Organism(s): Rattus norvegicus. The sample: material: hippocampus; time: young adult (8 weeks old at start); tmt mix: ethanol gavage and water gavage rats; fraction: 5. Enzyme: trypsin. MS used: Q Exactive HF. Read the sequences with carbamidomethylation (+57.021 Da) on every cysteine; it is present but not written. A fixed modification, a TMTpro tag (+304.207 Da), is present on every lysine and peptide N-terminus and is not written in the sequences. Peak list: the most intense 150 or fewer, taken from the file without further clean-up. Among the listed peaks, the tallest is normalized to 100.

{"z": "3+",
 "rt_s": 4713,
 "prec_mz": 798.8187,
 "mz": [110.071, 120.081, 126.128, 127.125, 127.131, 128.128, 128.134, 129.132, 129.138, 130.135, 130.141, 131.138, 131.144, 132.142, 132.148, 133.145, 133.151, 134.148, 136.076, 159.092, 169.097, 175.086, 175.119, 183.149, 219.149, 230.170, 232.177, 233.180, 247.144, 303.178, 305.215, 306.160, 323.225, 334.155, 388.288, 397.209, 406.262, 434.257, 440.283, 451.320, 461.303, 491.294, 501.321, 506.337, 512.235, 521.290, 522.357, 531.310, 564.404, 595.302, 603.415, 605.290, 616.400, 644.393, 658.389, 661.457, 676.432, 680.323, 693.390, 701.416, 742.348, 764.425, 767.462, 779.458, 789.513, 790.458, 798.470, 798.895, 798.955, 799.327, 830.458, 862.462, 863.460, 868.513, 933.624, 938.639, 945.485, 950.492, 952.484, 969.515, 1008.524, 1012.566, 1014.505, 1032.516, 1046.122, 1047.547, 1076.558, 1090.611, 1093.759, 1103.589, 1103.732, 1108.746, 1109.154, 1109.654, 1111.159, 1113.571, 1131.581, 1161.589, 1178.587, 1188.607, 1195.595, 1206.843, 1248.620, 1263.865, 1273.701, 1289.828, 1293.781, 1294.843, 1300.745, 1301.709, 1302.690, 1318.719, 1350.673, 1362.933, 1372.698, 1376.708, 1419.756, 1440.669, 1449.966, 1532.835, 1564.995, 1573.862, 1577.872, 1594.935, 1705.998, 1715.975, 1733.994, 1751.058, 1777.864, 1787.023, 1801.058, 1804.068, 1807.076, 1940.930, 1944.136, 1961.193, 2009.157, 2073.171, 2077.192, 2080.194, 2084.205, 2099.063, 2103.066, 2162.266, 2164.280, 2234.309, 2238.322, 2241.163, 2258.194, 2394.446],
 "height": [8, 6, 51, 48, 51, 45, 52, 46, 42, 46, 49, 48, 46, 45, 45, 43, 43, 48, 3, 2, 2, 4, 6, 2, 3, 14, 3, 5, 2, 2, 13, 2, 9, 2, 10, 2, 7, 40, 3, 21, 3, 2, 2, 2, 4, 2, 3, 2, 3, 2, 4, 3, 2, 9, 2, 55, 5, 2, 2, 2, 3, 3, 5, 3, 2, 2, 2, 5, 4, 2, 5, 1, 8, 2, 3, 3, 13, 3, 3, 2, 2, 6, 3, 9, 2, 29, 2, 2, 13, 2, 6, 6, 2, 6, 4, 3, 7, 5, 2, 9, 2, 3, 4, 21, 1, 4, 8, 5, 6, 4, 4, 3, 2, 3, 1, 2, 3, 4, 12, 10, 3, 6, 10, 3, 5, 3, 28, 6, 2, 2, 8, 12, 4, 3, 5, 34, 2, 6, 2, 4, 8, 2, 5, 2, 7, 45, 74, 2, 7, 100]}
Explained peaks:
m/z 451.320: y1 +K
m/z 564.404: y2 +L
m/z 661.457: y3 +P
m/z 1093.759: y4 +K
m/z 1206.843: y5 +L
m/z 1263.865: y6 +G
m/z 1362.933: y7 +V
m/z 1449.966: y8 +S
m/z 1564.995: y9 +D
m/z 1751.058: y11 +GE
m/z 1961.193: y13 +PL
m/z 434.257: b1 +E
m/z 531.310: b2 +P
m/z 644.393: b3 +L
m/z 701.416: b4 +G
m/z 830.458: b5 +E
m/z 945.485: b6 +D
m/z 1032.516: b7 +S
m/z 1131.581: b8 +V
m/z 1188.607: b9 +G
m/z 1733.994: b11 +LK
m/z 1944.136: b13 +PL
m/z 1014.505: b7-H2O
m/z 1113.571: b8-H2O
m/z 1715.975: b11-H2O
m/z 406.262: a1
m/z 616.400: a3
m/z 1103.589: a8
m/z 1705.998: a11
m/z 2394.446: parent
m/z 397.209: internal PLGE
m/z 512.235: internal PLGED
m/z 603.415: internal GLK
m/z 305.215: intact tag
m/z 126.128: reporter ion
m/z 127.125: reporter ion
m/z 127.131: reporter ion
m/z 128.128: reporter ion
m/z 128.134: reporter ion
m/z 129.132: reporter ion
m/z 129.138: reporter ion
m/z 130.135: reporter ion
m/z 130.141: reporter ion
m/z 131.138: reporter ion
m/z 131.144: reporter ion
m/z 132.142: reporter ion
m/z 132.148: reporter ion
m/z 133.145: reporter ion
m/z 133.151: reporter ion
m/z 134.148: reporter ion
Top hit: EPLGEDSVGLKPLK - 0.99
Mods: only the fixed ones
Theoretical neutral mass: 2393.4351 Da
Explained intensity: 70%
Bond coverage: 13 of 13
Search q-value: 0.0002
Order not shown by the fragments: none